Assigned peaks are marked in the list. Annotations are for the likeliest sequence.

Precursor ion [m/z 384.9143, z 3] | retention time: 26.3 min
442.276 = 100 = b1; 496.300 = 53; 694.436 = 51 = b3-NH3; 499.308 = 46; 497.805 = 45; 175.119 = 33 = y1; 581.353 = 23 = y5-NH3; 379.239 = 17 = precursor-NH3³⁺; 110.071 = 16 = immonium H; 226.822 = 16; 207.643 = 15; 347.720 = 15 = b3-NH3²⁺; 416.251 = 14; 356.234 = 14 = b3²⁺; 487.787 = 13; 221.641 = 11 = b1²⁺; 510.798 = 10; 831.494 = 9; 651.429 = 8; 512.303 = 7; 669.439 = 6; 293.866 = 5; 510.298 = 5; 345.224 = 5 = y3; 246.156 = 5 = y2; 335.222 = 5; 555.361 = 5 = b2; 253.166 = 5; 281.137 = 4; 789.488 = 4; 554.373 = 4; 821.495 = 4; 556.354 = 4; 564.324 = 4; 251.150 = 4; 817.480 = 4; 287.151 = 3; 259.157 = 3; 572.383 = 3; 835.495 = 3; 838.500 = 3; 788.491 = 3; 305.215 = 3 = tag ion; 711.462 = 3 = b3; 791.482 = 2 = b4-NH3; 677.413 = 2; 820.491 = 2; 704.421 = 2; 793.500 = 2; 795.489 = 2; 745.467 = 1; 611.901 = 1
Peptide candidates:
* [TMTpro]-HLRPVAR, probability 99%
Molecular formula: C45[13C]7H90N16[15N]2O11
Monoisotopic mass: 1151.7212 Da
Cleavages seen: 6 of 6
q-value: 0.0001
Stretches of unproven order: none

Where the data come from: Proteins were cut into peptides with trypsin. Mass spectrometer used: Orbitrap Fusion Lumos.